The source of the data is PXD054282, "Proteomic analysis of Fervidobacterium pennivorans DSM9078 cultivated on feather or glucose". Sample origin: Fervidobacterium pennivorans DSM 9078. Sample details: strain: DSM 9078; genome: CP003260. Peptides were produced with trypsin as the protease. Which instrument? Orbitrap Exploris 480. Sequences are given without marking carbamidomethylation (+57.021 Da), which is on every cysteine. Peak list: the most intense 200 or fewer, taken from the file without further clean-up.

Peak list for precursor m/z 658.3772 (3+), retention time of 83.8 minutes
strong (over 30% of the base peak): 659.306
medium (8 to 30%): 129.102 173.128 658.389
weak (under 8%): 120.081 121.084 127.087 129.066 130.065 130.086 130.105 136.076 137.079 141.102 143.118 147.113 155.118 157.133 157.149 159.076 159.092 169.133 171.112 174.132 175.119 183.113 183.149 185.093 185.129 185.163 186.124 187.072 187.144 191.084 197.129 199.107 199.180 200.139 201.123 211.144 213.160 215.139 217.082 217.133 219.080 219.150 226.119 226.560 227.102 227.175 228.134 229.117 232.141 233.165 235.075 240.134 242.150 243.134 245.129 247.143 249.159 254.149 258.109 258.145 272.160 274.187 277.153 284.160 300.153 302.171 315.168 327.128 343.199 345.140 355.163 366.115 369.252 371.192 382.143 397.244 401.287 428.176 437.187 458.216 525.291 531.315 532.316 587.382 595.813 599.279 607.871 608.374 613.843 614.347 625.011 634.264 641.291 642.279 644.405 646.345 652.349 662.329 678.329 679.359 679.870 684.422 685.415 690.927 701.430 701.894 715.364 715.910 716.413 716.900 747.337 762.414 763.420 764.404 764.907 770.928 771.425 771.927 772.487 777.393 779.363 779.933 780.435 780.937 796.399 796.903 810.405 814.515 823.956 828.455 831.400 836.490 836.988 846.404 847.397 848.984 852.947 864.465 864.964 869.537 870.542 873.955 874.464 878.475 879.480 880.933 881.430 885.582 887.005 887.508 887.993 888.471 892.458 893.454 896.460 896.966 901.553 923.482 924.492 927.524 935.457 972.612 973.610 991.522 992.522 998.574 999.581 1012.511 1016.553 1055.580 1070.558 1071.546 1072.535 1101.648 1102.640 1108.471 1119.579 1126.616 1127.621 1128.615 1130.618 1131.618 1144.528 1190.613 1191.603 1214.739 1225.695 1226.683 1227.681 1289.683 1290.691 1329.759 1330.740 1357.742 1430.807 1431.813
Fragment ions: y1 = 147.113 | y5 = 531.315 | y6 = 644.405 | y7 = 772.487 | y8 = 885.582 | y9 = 972.612 | y10 = 1101.648 | y11 = 1214.739 | y11²⁺ = 607.871 | y12 = 1329.759 | y13 = 1430.807 | y13²⁺ = 715.910 | y14²⁺ = 779.933 | y15²⁺ = 836.490 | y16²⁺ = 887.005 | b2 = 201.123 | b3 = 302.171 | y1-H2O = 129.102 | y1-NH3 = 130.086 | y14-H2O²⁺ = 770.928 | y14-NH3²⁺ = 771.425 | b2-H2O = 183.113 | b3-H2O = 284.160 | b4-H2O = 397.244 | a2 = 173.128 | QTD-H2O internal = 327.128 | TIQ internal = 343.199 | QTD internal = 345.140 | y1-H2O 13C = 130.105 | a2 13C = 174.132 | y5 13C = 532.316 | y11²⁺ 13C = 608.374 | y13²⁺ 13C = 716.413 | y14-NH3²⁺ 13C = 771.927 | y14²⁺ 13C = 780.435 | y14²⁺ 13C2 = 780.937 | y15²⁺ 13C = 836.988 | y16²⁺ 13C = 887.508 | y9 13C = 973.610 | y13 13C = 1431.813
Best match: SLTIQTDLESLKLPSSLK, 0.99
Monoisotopic mass: 1972.1092 Da
Cleavages seen: 13 of 17
Taxon: Fervidobacterium pennivorans
Observed mass: 1972.110 Da
Order not shown by the fragments: S1-L2, P14-L17
Further peaks fit a co-eluting peptide: ALSISM(ox)MVEEGKPIIWR (3+, m/z 659.35): y1 = 175.119 | b2 = 185.129 | b3 = 272.160 | y5 = 684.422 | y7 = 869.537 | y8 = 998.574 | y9 = 1127.621 | y10 = 1226.683